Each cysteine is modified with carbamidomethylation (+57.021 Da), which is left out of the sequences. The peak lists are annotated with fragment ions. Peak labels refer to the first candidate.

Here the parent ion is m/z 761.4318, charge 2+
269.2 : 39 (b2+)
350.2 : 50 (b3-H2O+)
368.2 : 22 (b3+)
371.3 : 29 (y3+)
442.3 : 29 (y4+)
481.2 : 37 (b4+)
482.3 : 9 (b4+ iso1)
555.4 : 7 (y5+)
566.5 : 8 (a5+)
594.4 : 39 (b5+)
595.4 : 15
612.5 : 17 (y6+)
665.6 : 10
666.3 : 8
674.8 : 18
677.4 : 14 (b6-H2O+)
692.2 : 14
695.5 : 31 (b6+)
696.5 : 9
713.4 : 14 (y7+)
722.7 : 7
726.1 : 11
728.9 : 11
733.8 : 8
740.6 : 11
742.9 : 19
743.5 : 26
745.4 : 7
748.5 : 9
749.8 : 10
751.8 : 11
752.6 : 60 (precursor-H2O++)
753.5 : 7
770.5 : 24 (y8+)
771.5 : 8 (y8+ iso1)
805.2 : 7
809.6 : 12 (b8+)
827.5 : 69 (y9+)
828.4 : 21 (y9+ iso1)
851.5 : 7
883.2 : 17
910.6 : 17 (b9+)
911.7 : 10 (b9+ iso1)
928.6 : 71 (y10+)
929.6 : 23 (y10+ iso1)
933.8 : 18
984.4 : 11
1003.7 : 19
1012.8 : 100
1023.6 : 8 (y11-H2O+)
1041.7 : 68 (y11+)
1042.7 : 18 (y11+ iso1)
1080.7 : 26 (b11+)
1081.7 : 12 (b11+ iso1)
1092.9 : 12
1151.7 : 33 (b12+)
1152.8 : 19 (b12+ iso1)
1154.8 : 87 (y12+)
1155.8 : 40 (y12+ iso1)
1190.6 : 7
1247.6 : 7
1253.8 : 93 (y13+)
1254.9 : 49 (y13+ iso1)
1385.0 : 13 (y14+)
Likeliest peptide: HMVIITGGTGLAPVR
Chance of being right: 0.99
PTMs: none; Theoretical neutral mass: 1520.8497 Da; Precursor error: -0.4 ppm; Intensity explained: 73%; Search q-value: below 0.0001; Precursor neutral mass: 1520.849 Da

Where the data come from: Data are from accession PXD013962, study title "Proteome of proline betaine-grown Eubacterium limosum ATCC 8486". Source organism: Eubacterium limosum. The study asks which enzymes let the human gut acetogen Eubacterium limosum demethylate proline betaine to N-methyl proline. Cells grown on defined medium with proline betaine were profiled by proteomics, and the proteomes were compared with lactate-grown cells to find the proline betaine:tetrahydrofolate methyltransferase system. Experimental condition: strain: ATCC 8486; material: cells; medium: defined medium with 50 mM proline betaine; treatment: growth substrate proline betaine. Proteolysis was carried out with trypsin. Acquired on Orbitrap Fusion. Fragment m/z values are accurate only to about 0.5.